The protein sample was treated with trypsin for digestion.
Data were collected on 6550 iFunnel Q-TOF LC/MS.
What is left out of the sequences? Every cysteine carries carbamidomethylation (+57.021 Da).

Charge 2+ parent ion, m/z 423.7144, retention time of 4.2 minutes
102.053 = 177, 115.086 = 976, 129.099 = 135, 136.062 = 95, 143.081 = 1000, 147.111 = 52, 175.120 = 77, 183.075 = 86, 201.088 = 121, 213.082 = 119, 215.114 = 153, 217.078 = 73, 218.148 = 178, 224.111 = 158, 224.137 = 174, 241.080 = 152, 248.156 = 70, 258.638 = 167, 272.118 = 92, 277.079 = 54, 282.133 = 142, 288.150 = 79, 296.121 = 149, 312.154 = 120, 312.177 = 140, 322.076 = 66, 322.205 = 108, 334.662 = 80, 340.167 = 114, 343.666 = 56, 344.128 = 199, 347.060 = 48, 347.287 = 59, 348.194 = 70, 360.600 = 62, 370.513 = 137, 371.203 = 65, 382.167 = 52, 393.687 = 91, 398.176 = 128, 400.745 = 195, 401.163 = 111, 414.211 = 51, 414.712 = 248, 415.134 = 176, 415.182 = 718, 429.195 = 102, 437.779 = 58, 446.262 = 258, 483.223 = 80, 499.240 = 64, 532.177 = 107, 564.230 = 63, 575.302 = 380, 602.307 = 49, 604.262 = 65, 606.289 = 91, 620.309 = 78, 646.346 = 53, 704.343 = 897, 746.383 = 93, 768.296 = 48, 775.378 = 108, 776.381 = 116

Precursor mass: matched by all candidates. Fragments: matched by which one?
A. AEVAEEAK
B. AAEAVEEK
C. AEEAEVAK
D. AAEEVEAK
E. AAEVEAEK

Option D. In terms of matched b and y ions, the counts are 5 for A, 6 for B, 7 for C, 9 for D and 6 for E.

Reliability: 99%
Fragment annotation: {"imm(E)": 102.053, "a2": 115.086, "b2": 143.081, "y1": 147.111, "y2": 218.148, "b3": 272.118, "y5(2+)": 288.150, "y6-H2O(2+)": 343.666, "b4": 401.163, "precursor-H2O(2+)": 414.712, "internal-AEEV": 429.195, "y4": 446.262, "y5": 575.302, "y6": 704.343, "y7": 775.378}